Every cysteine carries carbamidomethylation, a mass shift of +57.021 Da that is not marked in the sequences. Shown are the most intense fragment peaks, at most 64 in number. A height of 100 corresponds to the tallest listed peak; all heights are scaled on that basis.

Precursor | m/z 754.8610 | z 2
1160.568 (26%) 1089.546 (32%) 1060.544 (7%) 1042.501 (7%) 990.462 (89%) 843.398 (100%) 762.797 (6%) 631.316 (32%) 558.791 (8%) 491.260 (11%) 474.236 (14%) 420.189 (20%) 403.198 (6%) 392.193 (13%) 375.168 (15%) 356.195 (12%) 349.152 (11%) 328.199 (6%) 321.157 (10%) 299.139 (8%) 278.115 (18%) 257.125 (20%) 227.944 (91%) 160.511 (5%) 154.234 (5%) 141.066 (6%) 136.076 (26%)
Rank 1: YGGAAVFPDQEQAR (90%)
Molecular formula: C66H97N19O22; Cleavages seen: 6 of 13; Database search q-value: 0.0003; Order not shown by the fragments: Y1-G3, P8-D9, Q10-R14
Matched peaks:
631.316	y5
843.398	y7
990.462	y8
1089.546	y9
1160.568	y10
278.115	b3
349.152	b4
420.189	b5
321.157	a4
392.193	a5
257.125	GGAA internal
136.076	imm. Y

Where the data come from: Species in the dataset: Mus musculus and Heterocephalus glaber. Recorded for this sample: extract: in-gel tryptic digest. For digestion, trypsin was used. Which instrument and fragmentation? Orbitrap Exploris 480 and HCD.